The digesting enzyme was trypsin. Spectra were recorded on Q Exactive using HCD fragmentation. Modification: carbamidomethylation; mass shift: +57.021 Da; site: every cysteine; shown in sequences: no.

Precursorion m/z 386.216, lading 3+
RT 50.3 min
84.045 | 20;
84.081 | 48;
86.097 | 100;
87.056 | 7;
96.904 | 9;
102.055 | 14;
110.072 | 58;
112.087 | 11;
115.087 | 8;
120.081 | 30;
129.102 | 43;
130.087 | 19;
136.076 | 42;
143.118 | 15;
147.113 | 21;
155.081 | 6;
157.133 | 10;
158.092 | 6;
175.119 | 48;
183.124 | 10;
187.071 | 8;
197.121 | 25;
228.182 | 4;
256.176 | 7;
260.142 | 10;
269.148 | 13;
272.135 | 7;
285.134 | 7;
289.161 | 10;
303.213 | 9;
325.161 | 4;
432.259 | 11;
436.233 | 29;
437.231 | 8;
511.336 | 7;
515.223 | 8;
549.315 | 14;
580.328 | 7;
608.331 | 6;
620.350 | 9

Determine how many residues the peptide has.
Peptide length = 10 residues.

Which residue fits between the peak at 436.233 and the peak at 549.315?
The step is 113.082; leucine or isoleucine (L/I) has residue mass 113.084 and matches it.

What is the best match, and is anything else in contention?
RVHGSALFNR 0.99

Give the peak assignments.
ion	m/z
imm. L/I	86.097
imm. H	110.072
y1	175.119
b2-NH3(2+)	120.081
y3	436.233
b3(2+)	197.121
y4	549.315
b5(2+)	269.148
imm. R-NH3	112.087
y2	289.161
b5-H2O(2+)	260.142
y5	620.350
a6	580.328
imm. N	87.056
y2-NH3	272.135
b2	256.176
y1-NH3	158.092
b6	608.331
a2	228.182

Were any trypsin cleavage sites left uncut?
The sequence shows 1: after R1.